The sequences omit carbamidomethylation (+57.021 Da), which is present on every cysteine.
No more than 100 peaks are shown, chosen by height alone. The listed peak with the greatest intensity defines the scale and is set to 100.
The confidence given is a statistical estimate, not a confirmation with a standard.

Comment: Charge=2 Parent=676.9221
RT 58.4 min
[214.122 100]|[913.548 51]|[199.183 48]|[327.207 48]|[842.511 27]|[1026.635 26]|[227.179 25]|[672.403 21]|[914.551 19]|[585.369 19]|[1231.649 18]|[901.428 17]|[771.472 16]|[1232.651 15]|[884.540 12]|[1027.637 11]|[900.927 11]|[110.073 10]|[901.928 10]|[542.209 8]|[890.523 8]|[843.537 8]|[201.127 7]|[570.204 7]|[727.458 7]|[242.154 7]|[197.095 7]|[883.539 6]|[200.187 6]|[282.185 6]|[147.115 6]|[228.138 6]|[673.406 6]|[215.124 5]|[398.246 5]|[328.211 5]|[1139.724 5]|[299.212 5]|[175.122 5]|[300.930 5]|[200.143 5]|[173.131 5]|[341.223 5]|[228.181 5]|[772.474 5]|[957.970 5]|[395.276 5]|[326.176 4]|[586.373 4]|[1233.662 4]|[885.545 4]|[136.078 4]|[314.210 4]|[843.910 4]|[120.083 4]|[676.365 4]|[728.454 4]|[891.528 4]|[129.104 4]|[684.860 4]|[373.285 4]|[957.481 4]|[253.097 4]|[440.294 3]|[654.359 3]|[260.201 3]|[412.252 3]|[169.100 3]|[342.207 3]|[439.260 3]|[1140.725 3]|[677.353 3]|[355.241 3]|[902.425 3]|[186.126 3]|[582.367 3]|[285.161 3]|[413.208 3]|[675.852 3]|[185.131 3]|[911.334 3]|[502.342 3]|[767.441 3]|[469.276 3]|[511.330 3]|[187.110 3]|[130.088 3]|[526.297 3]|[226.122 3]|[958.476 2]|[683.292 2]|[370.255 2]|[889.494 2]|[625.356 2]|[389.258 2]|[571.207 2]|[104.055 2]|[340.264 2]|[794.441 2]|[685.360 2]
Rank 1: VNIIAAVSPDLIK 99%
Modified residues: none
Monoisotopic mass: 1351.8075 Da
Error: +16.4 ppm
Share of listed intensity explained: 66%
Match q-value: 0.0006
Organism: Brochothrix thermosphacta
Measured neutral mass: 1351.830 Da
Order not fixed by the main ion series: V1-N2, P9-D10
Peak labels:
- y1, 147.115
- y2, 260.201
- y3, 373.285
- y5, 585.369
- y6, 672.403
- y7, 771.472
- y8, 842.511
- y9, 913.548
- y10, 1026.635
- y11, 1139.724
- b2, 214.122
- b3, 327.207
- b4, 440.294
- b5, 511.330
- b6, 582.367
- y1-H2O, 129.104
- y1-NH3, 130.088
- b2-NH3, 197.095
- a2, 186.126
- a3, 299.212
- internal VS-H2O, 169.100
- internal IA, 185.131
- internal VS, 187.110
- internal II-CO, 199.183
- internal NI-CO, 200.143
- internal II, 227.179
- internal NI, 228.138
- internal AAV, 242.154
- internal PDL, 326.176
- internal NII, 341.223
- internal DLI, 342.207
- internal IAAV, 355.241
- internal SPDL, 413.208
- internal PDLI, 439.260
- internal II-CO isotope, 200.187
- b2 isotope, 215.124
- internal II isotope, 228.181
- b3 isotope, 328.211
- y5 isotope, 586.373
- y6 isotope, 673.406
- y7 isotope, 772.474
- y9 isotope, 914.551
- y10 isotope, 1027.637
- y11 isotope, 1140.725

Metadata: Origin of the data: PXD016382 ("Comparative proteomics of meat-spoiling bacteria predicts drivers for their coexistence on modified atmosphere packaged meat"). Sample details: material: bacterial cells; medium: meat simulation medium; time: exponential growth phase. Peptides were produced with trypsin as the protease. Acquisition details: instrument Q Exactive HF-X, fragmentation HCD.